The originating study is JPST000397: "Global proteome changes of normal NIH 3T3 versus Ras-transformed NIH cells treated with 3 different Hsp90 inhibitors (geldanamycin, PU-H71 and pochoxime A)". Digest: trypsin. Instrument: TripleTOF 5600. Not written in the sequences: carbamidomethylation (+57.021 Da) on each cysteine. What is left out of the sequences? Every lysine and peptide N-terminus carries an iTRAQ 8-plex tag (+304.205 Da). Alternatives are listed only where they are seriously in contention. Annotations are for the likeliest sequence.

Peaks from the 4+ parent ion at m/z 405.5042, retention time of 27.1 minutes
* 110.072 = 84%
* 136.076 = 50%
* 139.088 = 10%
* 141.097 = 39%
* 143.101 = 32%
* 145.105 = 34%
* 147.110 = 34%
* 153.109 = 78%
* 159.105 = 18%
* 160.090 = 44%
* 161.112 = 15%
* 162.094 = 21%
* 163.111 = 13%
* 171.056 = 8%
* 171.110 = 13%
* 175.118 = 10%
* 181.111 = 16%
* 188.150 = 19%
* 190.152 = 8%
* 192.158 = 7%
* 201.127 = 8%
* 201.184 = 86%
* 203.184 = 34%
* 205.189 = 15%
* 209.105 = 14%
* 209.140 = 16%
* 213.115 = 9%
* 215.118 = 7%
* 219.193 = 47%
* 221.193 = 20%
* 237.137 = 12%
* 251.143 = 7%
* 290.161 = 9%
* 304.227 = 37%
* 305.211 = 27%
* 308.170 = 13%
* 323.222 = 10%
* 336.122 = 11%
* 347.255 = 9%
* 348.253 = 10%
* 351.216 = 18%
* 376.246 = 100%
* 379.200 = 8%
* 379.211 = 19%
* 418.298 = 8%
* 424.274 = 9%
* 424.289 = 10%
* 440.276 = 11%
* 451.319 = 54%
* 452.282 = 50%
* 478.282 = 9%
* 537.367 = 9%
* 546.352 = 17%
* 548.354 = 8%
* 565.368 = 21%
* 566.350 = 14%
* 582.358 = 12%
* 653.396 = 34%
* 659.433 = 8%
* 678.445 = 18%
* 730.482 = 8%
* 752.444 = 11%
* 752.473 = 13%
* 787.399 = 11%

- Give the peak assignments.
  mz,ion
451.319,y1 +K
582.358,y2 +M
653.396,y3 +A
752.473,y4 +V
376.246,b1 +A
546.352,b3 +IG
659.433,b4 +L
730.482,b5 +A
348.253,a1
308.170,internal-AHV
379.211,internal-GLAH
110.072,imm. H
305.211,tag ion

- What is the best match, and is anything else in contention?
  AIGLAHVAMK
Certainty: 0.99
Runners-up: nothing close